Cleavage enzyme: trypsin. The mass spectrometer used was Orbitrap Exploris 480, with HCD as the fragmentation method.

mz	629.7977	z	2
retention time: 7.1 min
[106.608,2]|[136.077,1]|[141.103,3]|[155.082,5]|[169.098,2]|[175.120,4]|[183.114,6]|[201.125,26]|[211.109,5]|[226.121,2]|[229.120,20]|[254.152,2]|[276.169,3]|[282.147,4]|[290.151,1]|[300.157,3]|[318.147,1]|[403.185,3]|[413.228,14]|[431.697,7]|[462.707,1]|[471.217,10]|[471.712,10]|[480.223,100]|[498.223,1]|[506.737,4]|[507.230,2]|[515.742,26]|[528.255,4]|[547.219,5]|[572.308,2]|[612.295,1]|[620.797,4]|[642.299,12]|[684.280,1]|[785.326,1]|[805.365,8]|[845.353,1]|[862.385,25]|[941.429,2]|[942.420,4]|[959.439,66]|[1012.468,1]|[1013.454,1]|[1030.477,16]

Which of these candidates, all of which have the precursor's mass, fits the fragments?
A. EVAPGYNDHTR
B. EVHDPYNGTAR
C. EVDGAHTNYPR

EVAPGYNDHTR, candidate A. Matched fragment ions of the b and y series: 15 for A, 4 for B and 4 for C.

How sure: high, 99%
Interpreted peaks: 480.22 is y8^2; 959.44 is y8; 515.74 is y9^2; 201.13 is a2; 862.39 is y7; 229.12 is b2; 1030.48 is y9; 413.23 is y3; 642.30 is y5; 471.71 is y8-17^2; 471.22 is y8-18^2; 805.37 is y6; 431.70 is y7^2; 211.11 is b2-18; 547.22 is PGYND internal; 155.08 is PG internal; 620.80 is precursor-18^2; 528.26 is y4; 282.15 is b3-18; 175.12 is y1; 942.42 is y8-17; 506.74 is y9-18^2; 141.10 is AP-28 internal; 276.17 is y2; 300.16 is b3; 403.19 is y6^2; 169.10 is AP internal; 507.23 is y9-17^2; 941.43 is y8-18; 226.12 is APG internal; 1012.47 is y9-18; 845.35 is y7-17; 684.28 is PGYNDH internal; 318.15 is PGY internal; 1013.45 is y9-17; 136.08 is imm(Y)